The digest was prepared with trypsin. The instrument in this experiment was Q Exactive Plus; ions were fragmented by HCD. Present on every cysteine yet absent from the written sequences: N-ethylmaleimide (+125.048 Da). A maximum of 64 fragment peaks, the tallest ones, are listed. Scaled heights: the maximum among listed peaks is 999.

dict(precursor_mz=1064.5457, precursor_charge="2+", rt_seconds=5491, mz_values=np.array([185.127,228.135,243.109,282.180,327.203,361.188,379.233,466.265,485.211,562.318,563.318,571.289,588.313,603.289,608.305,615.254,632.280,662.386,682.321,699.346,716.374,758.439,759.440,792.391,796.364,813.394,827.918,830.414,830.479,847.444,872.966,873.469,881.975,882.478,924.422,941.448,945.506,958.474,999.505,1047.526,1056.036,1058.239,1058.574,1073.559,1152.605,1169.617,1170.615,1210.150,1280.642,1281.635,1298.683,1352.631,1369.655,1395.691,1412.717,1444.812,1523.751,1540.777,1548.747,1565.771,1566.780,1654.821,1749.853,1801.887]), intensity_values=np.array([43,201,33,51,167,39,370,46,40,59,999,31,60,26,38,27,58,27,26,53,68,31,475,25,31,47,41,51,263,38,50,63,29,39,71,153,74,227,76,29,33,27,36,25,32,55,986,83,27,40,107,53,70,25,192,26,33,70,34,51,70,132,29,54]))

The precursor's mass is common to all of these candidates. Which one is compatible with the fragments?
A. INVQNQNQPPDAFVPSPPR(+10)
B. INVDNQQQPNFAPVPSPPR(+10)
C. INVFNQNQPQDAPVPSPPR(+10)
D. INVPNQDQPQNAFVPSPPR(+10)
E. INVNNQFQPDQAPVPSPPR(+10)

Candidate C. b and y ions matched: 12 for A, 14 for B, 26 for C, 11 for D and 19 for E.

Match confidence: 0.99
Peak labels: 185.127 [y1], 228.135 [b2], 243.109 [int(NQ)], 282.180 [y2], 327.203 [b3], 361.188 [int(NVF)], 379.233 [y3], 466.265 [y4], 485.211 [int(NQNQ)], 563.318 [y5], 571.289 [b5-NH3], 588.313 [b5], 608.305 [int(PQDAPV)], 662.386 [y6], 699.346 [b6-NH3], 716.374 [b6], 759.440 [y7], 813.394 [b7-NH3], 827.918 [y15++], 830.414 [b7], 830.479 [y8], 941.448 [b8-NH3], 945.506 [y9], 958.474 [b8], 1056.036 [prec-NH3++], 1073.559 [y10], 1152.605 [y11-H2O], 1170.615 [y11], 1298.683 [y12], 1352.631 [b12-NH3], 1369.655 [b12], 1395.691 [y13-NH3], 1412.717 [y13], 1523.751 [y14-NH3], 1540.777 [y14], 1548.747 [b14-NH3], 1565.771 [b14], 1566.780 [b14 iso1], 1654.821 [y15], 1749.853 [b16], 1801.887 [y16]